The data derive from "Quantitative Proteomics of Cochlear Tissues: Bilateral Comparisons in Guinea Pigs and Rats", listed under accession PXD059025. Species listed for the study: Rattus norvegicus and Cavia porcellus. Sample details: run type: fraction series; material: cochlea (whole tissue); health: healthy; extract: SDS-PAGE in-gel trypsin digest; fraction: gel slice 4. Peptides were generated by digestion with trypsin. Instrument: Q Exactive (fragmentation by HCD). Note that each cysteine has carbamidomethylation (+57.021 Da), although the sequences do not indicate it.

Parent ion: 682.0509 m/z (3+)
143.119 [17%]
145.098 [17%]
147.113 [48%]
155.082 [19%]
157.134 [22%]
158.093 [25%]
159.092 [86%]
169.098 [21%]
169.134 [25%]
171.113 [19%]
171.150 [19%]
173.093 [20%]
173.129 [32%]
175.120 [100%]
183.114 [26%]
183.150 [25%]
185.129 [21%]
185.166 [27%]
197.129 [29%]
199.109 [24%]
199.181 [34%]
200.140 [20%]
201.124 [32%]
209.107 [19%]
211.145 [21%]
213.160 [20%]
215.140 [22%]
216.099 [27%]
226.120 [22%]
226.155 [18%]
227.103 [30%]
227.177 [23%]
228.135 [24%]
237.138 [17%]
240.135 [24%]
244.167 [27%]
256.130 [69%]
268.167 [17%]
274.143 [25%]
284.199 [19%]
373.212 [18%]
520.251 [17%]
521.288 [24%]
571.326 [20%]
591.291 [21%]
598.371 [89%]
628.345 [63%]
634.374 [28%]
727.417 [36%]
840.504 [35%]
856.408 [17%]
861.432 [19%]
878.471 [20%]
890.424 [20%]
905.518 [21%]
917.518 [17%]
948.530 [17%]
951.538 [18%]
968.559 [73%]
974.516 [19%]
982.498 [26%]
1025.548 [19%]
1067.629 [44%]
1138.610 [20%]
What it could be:
1) SSVVLAGPEHVQLVGPVAER (0.90)
Modifications: none | Theoretical neutral mass: 2043.1113 Da | Precursor error: +9.6 ppm | Explained intensity: 33% | Source protein: Malonate--CoA ligase ACSF3, mitochondrial (ACSF3, H0VMM0) | Order not fixed by the main ion series: S1-V3, L5-H10, P16-E19
Peak labels: 175.120 (y1), 571.326 (y5), 628.345 (y6), 727.417 (y7), 840.504 (y8), 968.559 (y9), 1067.629 (y10), 274.143 (b3), 373.212 (b4), 158.093 (y1-NH3), 951.538 (y9-NH3), 256.130 (b3-H2O), 226.120 (int(AGP)), 268.167 (int(PVA)), 284.199 (int(VLA)), 591.291 (int(PEHVQ))